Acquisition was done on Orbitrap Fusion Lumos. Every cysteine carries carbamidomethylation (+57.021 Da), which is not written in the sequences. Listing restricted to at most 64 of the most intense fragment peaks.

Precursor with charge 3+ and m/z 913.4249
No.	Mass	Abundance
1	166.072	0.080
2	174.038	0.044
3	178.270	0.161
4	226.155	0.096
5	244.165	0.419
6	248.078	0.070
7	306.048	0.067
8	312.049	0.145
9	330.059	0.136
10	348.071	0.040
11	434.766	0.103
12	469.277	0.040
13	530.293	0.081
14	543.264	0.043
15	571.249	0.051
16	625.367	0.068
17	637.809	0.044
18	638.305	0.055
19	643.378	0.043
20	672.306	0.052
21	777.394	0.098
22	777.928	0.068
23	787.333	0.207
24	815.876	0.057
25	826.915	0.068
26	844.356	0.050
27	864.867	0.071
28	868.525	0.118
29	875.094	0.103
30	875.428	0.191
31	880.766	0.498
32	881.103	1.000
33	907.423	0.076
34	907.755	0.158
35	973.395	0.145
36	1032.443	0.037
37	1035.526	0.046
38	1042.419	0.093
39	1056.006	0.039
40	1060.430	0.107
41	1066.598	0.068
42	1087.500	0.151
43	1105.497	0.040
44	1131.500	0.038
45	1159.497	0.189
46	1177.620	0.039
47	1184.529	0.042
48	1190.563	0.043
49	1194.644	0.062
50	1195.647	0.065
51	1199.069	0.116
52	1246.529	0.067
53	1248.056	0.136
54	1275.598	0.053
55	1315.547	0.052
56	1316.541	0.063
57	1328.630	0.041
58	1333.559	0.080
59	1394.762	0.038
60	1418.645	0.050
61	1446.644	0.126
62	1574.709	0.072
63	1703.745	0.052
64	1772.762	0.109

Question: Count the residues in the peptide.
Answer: Residue count: 25.

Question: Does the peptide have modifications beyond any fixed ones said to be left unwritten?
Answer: Yes, modified as follows: phosphorylation on S17.

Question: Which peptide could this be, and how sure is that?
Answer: RANSNEDGESVSSIQES[+79.9663]PKISAQPK (near certain)

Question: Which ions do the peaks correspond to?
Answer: {"y2-H2O": 226.155, "y2": 244.165, "y8^2+": 434.766, "y9-H3PO4^2+": 469.277, "y5": 530.293, "b5": 543.264, "b11-H2O^2+": 571.249, "y6-H2O": 625.367, "y11-H2O^2+": 637.809, "y11-NH3^2+": 638.305, "y6": 643.378, "b6": 672.306, "b7": 787.333, "b8": 844.356, "y8": 868.525, "p-H3PO4^3+": 880.766, "p-H3PO4^3+ M+1": 881.103, "p-H2O^3+": 907.423, "p-NH3^3+": 907.755, "b9": 973.395, "a10": 1032.443, "y9": 1035.526, "b10-H2O": 1042.419, "b20-H3PO4^2+": 1056.006, "b10": 1060.430, "y10-H3PO4": 1066.598, "a11": 1131.500, "b11": 1159.497, "y11-H3PO4": 1194.644, "y11-H3PO4 M+1": 1195.647, "b12": 1246.529, "b23^2+": 1248.056, "y11-NH3": 1275.598, "b13-H2O": 1315.547, "b13-NH3": 1316.541, "b13": 1333.559, "y13-H3PO4": 1394.762, "a14": 1418.645, "b14": 1446.644, "b15": 1574.709, "b16": 1703.745, "b17-H3PO4": 1772.762}

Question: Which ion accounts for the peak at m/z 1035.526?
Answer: The ion observed at m/z 1035.526 is y9. It represents the last 9 residues (SPKISAQPK), charge 1+.